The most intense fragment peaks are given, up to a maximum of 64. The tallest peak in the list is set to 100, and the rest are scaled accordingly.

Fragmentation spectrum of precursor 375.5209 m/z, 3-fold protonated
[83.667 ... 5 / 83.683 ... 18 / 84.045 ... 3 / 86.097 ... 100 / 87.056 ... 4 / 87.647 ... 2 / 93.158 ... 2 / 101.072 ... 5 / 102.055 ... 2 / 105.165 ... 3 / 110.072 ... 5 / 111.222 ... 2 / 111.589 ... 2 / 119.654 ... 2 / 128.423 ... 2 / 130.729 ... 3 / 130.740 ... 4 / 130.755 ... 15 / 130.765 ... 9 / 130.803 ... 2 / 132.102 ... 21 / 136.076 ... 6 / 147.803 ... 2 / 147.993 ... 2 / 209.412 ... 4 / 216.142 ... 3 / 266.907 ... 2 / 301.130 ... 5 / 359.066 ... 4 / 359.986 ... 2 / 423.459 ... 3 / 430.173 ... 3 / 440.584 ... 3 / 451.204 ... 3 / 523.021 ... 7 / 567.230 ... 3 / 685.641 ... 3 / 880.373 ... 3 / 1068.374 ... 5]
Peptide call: YHEHQANLL (confident)
PTMs: none; Formula: C50H73N15O15; Calculated mass: 1123.5411 Da; Intensity explained: 60%; From protein: Splicing factor, proline- and glutamine-rich (SFPQ, P23246); Protein positions: 527-535
Annotated peaks:
m/z 84.045: imm E-H2O
m/z 86.097: imm L/I
m/z 87.056: imm N
m/z 101.072: imm Q
m/z 102.055: imm E
m/z 110.072: imm H
m/z 132.102: y(1)
m/z 136.076: imm Y
m/z 301.130: b(2)
m/z 430.173: b(3)
m/z 451.204: internal HQAN
m/z 567.230: b(4)
m/z 880.373: b(7)

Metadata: Taxon: Homo sapiens. Sample conditions: material: leukemic blasts; clinical group: acute myeloid leukemia; extract: MHC class I peptides. Enzyme field: none; sample not digested. The instrument used was Q Exactive HF.